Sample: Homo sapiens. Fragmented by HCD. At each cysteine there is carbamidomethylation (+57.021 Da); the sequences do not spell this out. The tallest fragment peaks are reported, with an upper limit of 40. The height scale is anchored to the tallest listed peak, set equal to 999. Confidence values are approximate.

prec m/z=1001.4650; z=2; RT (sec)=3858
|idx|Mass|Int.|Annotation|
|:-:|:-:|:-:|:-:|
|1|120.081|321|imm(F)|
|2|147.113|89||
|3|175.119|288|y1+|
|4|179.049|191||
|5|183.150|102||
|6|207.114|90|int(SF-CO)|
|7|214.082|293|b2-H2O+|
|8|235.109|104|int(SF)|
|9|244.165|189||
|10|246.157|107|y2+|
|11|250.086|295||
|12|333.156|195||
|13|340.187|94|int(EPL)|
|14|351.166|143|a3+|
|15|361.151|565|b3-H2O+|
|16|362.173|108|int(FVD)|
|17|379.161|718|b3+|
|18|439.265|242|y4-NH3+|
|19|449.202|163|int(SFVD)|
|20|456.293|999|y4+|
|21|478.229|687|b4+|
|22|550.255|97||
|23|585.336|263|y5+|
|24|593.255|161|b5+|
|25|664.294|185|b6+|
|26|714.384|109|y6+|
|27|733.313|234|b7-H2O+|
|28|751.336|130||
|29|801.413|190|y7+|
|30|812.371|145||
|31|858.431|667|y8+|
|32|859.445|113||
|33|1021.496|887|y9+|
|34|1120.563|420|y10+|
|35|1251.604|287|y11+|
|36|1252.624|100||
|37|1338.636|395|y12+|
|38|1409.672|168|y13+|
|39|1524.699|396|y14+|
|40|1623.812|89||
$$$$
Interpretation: [Carbamyl]-TSFVDASMVYGSEEPLAR
Confidence: 99%
Close rivals: n/a
Molecular formula: C86H132N22O31S
Precursor mass error: +0.2 ppm
Explained intensity: 84%
Bonds covered: 14 of 17
From protein: Myeloperoxidase (MPO, P05164)
Measured neutral mass: 2000.915 Da
Stretches of unproven order: T1-F3, P15-L16